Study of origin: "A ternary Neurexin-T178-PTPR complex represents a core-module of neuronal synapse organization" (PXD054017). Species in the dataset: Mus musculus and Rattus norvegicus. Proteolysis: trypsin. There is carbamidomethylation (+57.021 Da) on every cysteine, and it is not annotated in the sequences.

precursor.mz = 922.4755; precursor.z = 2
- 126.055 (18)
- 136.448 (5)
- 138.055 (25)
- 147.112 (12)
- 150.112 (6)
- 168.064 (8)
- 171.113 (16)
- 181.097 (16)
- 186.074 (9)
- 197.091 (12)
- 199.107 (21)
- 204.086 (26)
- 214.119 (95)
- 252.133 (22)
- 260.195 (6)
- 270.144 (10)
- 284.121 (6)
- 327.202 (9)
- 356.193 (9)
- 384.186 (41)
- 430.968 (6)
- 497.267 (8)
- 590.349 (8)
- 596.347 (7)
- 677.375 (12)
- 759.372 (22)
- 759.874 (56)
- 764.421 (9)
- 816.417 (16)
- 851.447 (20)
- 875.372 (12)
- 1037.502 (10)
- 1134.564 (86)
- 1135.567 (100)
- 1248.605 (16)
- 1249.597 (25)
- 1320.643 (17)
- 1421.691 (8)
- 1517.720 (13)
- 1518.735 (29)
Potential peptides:
- VNLPTANPDASSSTTQIK [high]
Molecular formula: C77H130N22O30 | Monoisotopic mass: 1842.9323 Da | Intensity explained: 61% | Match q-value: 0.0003 | Protein: Metabotropic glycine receptor (Gpr158, D4A6L0) | Position in protein: 977-994
Peak assignments: 147.112 [y1], 197.091 [b2-NH3], 214.119 [b2], 252.133 [internal PTA-H2O], 260.195 [y2], 270.144 [internal PTA], 284.121 [internal PDA], 327.202 [b3], 384.186 [internal PTAN], 590.349 [y5], 596.347 [b6], 677.375 [y6], 759.372 [y15^2], 764.421 [y7], 851.447 [y8], 1037.502 [y10], 1134.564 [y11], 1135.567 [y11 isotope], 1248.605 [y12], 1517.720 [y15]